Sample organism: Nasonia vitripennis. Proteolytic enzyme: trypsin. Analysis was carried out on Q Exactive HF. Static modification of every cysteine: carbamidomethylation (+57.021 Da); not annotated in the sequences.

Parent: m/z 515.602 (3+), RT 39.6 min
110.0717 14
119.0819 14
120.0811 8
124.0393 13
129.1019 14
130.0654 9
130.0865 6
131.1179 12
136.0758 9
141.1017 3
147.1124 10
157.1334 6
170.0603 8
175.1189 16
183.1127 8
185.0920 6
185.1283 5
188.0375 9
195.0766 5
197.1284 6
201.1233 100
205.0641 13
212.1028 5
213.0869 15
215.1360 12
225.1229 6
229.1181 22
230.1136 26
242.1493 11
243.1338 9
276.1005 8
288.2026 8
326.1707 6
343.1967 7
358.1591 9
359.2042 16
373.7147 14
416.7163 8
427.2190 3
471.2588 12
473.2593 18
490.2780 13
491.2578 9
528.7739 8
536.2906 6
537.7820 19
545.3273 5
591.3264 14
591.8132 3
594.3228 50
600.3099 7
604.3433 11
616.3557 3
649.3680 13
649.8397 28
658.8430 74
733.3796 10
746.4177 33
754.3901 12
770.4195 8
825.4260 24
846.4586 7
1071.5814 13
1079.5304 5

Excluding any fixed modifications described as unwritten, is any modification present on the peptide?
None to report.

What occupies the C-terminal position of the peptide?
R, arginine.

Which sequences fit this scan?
{"DLELELDEEKRR": "very strong"}

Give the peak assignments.
175.1189 (y1), 359.2042 (y5^2+), 416.7163 (y6^2+), 473.2593 (y7^2+), 537.7820 (y8^2+), 594.3228 (y9^2+), 658.8430 (y10^2+), 229.1181 (b2), 358.1591 (b3), 528.7739 (y8-18^2+), 649.8397 (y10-18^2+), 201.1233 (a2), 225.1229 (internal-LE-18), 243.1338 (internal-LE)
Probable second peptide in the scan: TQLQPDLPGGPYKK [z=3] - 147.1124 (y1), 230.1136 (b2), 343.1967 (b3), 471.2588 (b4), 649.3680 (y6), 746.4177 (y7), 1071.5814 (y10)